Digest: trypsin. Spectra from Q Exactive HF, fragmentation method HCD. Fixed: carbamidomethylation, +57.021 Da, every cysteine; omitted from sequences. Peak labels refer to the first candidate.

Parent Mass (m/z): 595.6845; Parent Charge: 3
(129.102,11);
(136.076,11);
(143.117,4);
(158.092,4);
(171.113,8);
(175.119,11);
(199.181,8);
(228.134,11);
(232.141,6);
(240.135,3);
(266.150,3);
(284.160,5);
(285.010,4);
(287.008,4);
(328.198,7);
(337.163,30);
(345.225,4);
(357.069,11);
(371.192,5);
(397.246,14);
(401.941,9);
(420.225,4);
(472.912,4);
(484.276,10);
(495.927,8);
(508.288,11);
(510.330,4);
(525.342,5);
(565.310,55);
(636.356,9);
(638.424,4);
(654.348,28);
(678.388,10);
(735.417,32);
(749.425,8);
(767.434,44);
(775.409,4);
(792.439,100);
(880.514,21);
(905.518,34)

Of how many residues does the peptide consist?
Its length is 17 residues.

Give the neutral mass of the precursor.
The value is 1784.032 Da, the product of (m/z − 1.00728) and 3.

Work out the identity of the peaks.
  175.12 y1+
  232.14 y2+
  345.23 y3+
  508.29 y4+
  565.31 y5+
  678.39 y6+
  735.42 y7+
  792.44 y8+
  905.52 y9+
  371.19 b3+
  654.35 b6+
  767.43 b7+
  880.51 b8+
  158.09 y1-NH3+
  328.20 y3-NH3+
  775.41 y8-NH3+
  749.43 b7-H2O+
  143.12 int. IG-CO
  171.11 int. IG
  228.13 int. IGG
  266.15 int. PSV-H2O
  284.16 int. PSV
  397.25 int. PSVL
  510.33 int. PSVLI
  136.08 imm(Y)

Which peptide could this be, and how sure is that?
#1 [Acetyl]-AEKPSVLIIGGLGYIGR: 99%

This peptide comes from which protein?
NAD-dependent epimerase/dehydratase domain-containing protein (SMACR_05176, A0A8S8ZSL4), residues 2 to 18.

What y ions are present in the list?
y1, y2, y3, y4, y5, y6, y7, y8 and y9.

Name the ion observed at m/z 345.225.
Peak at m/z 345.225, assigned y3+: the last 3 residues (IGR), charge 1+.

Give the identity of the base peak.
The annotation at m/z 792.439 is y8+, which stands for the last 8 residues (GGLGYIGR), charge 1+.